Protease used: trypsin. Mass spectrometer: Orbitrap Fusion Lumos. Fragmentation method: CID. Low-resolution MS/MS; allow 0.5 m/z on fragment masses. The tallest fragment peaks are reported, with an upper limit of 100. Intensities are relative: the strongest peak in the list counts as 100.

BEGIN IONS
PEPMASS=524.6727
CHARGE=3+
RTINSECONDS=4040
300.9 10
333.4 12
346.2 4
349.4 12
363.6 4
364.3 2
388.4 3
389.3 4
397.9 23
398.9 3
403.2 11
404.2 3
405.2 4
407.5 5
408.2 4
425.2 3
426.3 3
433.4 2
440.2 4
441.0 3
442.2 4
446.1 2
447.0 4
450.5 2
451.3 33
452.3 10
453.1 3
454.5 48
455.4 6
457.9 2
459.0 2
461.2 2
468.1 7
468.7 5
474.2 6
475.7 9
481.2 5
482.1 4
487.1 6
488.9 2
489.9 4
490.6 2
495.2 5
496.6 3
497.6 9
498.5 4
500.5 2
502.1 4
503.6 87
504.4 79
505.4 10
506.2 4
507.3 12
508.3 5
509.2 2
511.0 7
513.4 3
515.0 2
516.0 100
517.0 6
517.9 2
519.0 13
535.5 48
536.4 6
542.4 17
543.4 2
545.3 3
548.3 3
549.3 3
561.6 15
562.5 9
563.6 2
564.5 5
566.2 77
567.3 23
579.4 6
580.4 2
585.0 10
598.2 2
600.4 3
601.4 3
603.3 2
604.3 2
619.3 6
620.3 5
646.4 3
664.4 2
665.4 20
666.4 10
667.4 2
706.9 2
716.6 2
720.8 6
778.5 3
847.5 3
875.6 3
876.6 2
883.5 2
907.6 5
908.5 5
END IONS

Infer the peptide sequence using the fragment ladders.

The precursor ion at m/z 524.6727 carries charge 3+, so its neutral mass is 1570.996 Da.

The y series goes from the C-terminus, and its starting value is water plus a proton (19.018):
y1 451.3: +432.3 = K(+304.21)
y2 566.2: +114.9 = D
y3 665.4: +99.2 = V
y4 778.5: +113.1 = L/I
y5 875.6: +97.1 = P
Step from the last y ion to MH+: 696.4 = a gap, not read here

b-ion ladder, read starting at the N-terminus, from a single proton (1.007):
b(n) 600.4: +599.4 = a gap, not read here
b(n) 907.6: +307.2 = a gap, not read here
From the final b ion to the whole peptide (MH+ minus water): 646.4 = a gap, not read here

The complement of y 875.6 lies 97.0 from b 600.4: P

From these steps alone: [599.4 Da]PPLVDK(+304.21). Each L may be isoleucine.

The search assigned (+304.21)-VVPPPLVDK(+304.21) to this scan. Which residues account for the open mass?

The gap of 599.4 is (+304.21)-VVP, calculated 599.397.
Whole peptide: calculated 1570.994 Da, measured 1570.996.

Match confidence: 99%
Fragment matches: 300.9 -> b3²⁺; 333.4 -> y3²⁺; 349.4 -> b4²⁺; 397.9 -> b5²⁺; 451.3 -> y1; 452.3 -> y1 M+1; 454.5 -> b6²⁺; 503.6 -> b2 or b7²⁺; 519.0 -> precursor-H2O³⁺; 535.5 -> y7²⁺; 561.6 -> b8²⁺; 566.2 -> y2; 567.3 -> y2 M+1; 585.0 -> y8²⁺; 600.4 -> b3; 665.4 -> y3; 666.4 -> y3 M+1; 778.5 -> y4; 875.6 -> y5; 907.6 -> b6